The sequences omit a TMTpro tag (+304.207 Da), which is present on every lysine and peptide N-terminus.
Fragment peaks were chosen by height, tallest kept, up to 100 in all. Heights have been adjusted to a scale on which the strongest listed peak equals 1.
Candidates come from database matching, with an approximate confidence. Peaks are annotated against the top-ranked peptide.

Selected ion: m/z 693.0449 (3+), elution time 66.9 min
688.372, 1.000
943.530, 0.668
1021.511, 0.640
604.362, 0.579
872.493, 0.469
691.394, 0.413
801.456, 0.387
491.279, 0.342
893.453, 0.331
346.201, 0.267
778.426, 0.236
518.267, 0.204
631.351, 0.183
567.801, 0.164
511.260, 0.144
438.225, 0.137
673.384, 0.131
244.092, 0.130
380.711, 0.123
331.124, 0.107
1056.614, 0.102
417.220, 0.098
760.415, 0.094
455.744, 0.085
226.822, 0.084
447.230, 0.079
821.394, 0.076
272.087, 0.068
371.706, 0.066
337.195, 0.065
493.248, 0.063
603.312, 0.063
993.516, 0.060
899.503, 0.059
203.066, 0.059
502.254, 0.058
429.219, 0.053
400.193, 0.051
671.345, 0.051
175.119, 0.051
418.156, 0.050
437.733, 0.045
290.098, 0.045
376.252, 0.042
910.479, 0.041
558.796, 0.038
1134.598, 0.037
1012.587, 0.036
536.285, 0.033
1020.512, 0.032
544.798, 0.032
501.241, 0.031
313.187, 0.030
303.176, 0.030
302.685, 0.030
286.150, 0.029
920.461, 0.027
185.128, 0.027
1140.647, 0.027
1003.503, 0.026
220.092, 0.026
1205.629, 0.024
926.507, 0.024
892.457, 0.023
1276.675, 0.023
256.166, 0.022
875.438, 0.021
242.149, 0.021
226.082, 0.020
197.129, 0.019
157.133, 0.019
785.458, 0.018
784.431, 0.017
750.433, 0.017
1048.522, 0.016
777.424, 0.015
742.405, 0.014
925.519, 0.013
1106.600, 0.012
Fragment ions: y1 (175.119), y2 (303.176), y3 (417.220), y4 (518.267), y5 (631.351), y6 (688.372), y7 (801.456), y8 (872.493), y9 (943.530), y10 (1056.614), b1 (376.252), b2 (491.279), b3 (604.362), b4 (691.394), b5 (778.426), b6 (893.453), b7 (1021.511), b8 (1134.598), b9 (1205.629), b10 (1276.675), y2-17 (286.150), y3-17 (400.193), y4-17 (501.241), y6-17 (671.345), y7-17 (784.431), y9-18 (925.519), y9-17 (926.507), b4-18 (673.384), b5-18 (760.415), b6-18 (875.438), b7-18 (1003.503), a5 (750.433), a7 (993.516), a8 (1106.600), internal-IA-28 (157.133), internal-IA (185.128), internal-SD (203.066), internal-QI (242.149), internal-DQ (244.092), internal-IAA (256.166), internal-SSD-18 (272.087), internal-SSD (290.098), internal-QIA (313.187), internal-SDQ (331.124), internal-SSDQ (418.156)
First choice: ADISSDQIAAIGITNQR (prob. 99%)
Modifications: only the fixed ones | Chemical formula: C81[13C]7H150N24[15N]2O31 | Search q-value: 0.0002 | Order not fixed by the main ion series: none

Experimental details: Proteolytic enzyme: trypsin. Acquisition was done on Orbitrap Fusion Lumos.